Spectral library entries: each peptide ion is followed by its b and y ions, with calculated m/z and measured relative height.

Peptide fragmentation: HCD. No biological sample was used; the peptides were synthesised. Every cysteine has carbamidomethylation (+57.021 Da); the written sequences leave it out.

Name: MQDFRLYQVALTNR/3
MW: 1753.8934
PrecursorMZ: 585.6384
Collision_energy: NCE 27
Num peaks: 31
175.119 4 y1+
252.150 1 y4++
260.106 17 b2+
287.669 1 y5++
289.162 2 y2+
337.203 1 y6++
339.655 1 b5++
375.133 4 b3+
390.210 16 y3+
396.197 2 b6++
401.233 1 y7++
477.729 4 b7++
503.294 33 y4+
541.758 24 b8++
574.331 58 y5+
591.292 7 b9++
617.357 5 y10++
626.811 2 b10++
673.399 29 y6+
678.303 3 b5+
690.891 32 y11++
733.877 1 b12++
748.404 100 y12++
791.387 5 b6+
801.458 9 y7+
812.434 47 y13++
954.450 9 b7+
964.521 2 y8+
1082.509 11 b8+
1181.577 2 b9+
1252.614 1 b10+

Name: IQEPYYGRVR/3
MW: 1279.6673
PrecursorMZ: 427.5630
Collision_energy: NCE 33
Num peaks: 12
175.119 20 y1+
242.150 11 b2+
325.690 3 y5++
371.193 6 b3+
407.222 5 y6++
455.748 100 y7++
487.310 3 y4+
520.270 50 y8++
584.299 50 y9++
650.373 4 y5+
813.437 3 y6+
910.489 4 y7+

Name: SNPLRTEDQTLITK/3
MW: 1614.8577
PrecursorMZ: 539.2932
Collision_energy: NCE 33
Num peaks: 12
147.113 15 y1+
202.082 27 b2+
248.160 27 y2+
361.245 10 y3+
474.329 6 y4+
575.376 8 y5+
602.830 7 y10++
659.372 11 y11++
703.435 8 y6+
707.899 100 y12++
818.462 5 y7+
913.437 1 b8+

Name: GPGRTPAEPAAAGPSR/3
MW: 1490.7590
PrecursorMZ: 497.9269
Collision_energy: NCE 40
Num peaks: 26
155.081 25 b2+
175.119 26 y1+
180.106 7 y3++
212.103 7 b3+
244.135 2 y5++
262.151 3 y2+
319.174 11 b7++
359.204 16 y3+
363.698 19 y8++
368.204 13 b4+
383.696 15 b8++
416.225 73 y4+
432.222 15 b9++
467.741 7 b10++
469.252 14 b5+
487.262 76 y5+
503.259 4 b11++
558.299 100 y6+
566.305 5 b6+
629.337 72 y7+
637.342 32 b7+
669.350 10 y14++
726.389 66 y8+
766.384 90 b8+
855.432 3 y9+
934.474 7 b10+